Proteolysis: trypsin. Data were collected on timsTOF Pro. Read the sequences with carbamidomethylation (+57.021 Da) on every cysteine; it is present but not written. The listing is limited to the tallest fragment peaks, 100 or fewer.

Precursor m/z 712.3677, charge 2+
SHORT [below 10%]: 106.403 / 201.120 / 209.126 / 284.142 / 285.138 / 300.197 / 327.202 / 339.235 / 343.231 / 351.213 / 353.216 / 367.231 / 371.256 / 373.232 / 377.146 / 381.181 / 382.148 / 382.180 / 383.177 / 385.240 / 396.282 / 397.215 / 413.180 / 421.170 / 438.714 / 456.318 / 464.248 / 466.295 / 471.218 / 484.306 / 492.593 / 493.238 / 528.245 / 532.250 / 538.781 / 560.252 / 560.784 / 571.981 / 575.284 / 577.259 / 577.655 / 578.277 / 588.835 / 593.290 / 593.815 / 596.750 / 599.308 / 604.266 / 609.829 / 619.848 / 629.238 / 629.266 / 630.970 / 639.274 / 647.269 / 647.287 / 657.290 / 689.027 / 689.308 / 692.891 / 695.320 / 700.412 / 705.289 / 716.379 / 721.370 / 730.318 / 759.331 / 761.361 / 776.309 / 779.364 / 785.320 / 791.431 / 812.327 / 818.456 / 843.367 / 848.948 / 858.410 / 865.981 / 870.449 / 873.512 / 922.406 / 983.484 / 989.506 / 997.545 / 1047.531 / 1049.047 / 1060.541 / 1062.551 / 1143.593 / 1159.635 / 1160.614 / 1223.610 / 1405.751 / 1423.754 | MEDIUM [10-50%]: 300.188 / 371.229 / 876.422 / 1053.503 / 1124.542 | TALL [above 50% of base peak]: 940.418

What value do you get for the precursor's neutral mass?
First m/z − 1.00728, then × 2: 1422.721 Da.

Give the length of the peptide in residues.
12 residues.

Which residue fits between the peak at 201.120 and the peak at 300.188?
The distance between the peaks is 99.068, which fits the residue mass of valine (V), 99.068.

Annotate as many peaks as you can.
y3 (381.18), y4 (528.25), y5 (657.29), y6 (843.37), y7 (940.42), y8 (1053.50), y9 (1124.54), y10 (1223.61), b2 (201.12), b3 (300.19), b4 (371.23), b5 (484.31), y4-CH4SO (464.25), y5-CH4SO (593.29), y5-H2O (639.27), y6-CH4SO (779.36), y6-H2O++ (413.18), y7-CH4SO (876.42), y7-H2O (922.41), y8-CH4SO (989.51), y9-CH4SO (1060.54), b4-H2O (353.22), b5-H2O (466.30), a4 (343.23), a5 (456.32), internal PWEF (560.25)

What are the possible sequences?
TVVAIPWEFSM(ox)K (confidence 99%)

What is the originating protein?
Vitellogenin 3, phosvitinless (vtg3, A0A8C7M1J7, Oncorhynchus mykiss), residues 874 to 885; number of other genes with the same peptide: 2.

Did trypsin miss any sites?
None were missed.

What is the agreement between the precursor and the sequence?
The m/z calculates to 712.3681, so the error is -0.6 ppm.